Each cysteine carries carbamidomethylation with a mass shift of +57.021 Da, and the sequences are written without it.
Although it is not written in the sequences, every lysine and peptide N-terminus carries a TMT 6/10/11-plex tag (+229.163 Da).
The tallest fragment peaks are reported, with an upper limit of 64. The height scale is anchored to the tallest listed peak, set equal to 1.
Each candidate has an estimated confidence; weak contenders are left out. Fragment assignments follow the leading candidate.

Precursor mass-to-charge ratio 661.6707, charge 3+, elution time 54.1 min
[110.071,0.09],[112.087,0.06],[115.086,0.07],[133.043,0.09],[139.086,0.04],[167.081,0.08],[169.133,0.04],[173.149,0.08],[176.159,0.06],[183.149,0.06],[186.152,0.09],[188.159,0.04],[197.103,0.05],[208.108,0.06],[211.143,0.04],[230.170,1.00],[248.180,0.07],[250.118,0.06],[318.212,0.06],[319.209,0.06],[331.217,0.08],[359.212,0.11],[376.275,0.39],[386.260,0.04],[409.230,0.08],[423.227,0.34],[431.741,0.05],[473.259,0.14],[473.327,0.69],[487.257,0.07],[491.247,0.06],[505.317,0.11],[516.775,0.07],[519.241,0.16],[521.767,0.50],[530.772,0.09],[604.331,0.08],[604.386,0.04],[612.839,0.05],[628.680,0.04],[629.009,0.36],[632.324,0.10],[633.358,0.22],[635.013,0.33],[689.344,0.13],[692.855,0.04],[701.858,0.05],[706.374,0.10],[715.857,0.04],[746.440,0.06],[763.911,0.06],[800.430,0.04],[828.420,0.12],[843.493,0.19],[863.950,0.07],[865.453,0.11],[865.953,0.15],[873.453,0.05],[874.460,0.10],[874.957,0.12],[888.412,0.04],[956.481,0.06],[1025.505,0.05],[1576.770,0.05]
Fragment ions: imm R-NH3 (112.087) | imm C(cam) (133.043) | internal-PL-CO (183.149) | internal-PL (211.143) | cleaved tag (230.170) | a(1) (331.217) | b(1) (359.212) | y(1) (376.275) | b(5)^2+ (423.227) | y(2) (473.327) | b(6)^2+ (487.257) | a(2) (491.247) | b(2) (519.241) | b(7)-H3PO4^2+ (521.767) | a(3) (604.331) | p-H3PO4^3+ (629.009) | b(3) (632.324) | y(3) (633.358) | b(4) (689.344) | y(4) (746.440) | y(11)-H3PO4^2+ (763.911) | b(5)-NH3 (828.420) | y(5) (843.493) | b(6)-NH3 (956.481)
Suggested sequence: ECLGRQS[+79.9663]PLCPK
Certainty: 0.99
Modified residues: phosphorylation on S7 | Theoretical neutral mass: 1981.9884 Da | Error: +0.9 ppm | Intensity explained: 62% | Bond coverage: 11 of 11 | Protein match: Zinc finger protein 2 (ZNF2, Q9BSG1) | Position in protein: 113-124 | Organism: Homo sapiens | Neutral mass: 1981.990 Da

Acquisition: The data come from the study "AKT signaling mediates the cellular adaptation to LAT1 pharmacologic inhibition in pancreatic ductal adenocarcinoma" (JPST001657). Species of origin: Homo sapiens. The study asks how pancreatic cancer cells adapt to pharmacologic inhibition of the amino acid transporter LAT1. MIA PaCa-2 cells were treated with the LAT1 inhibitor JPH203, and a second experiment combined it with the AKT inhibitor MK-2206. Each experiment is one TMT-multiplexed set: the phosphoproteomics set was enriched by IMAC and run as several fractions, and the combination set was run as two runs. Proteolysis: trypsin. Acquisition was done on Q Exactive.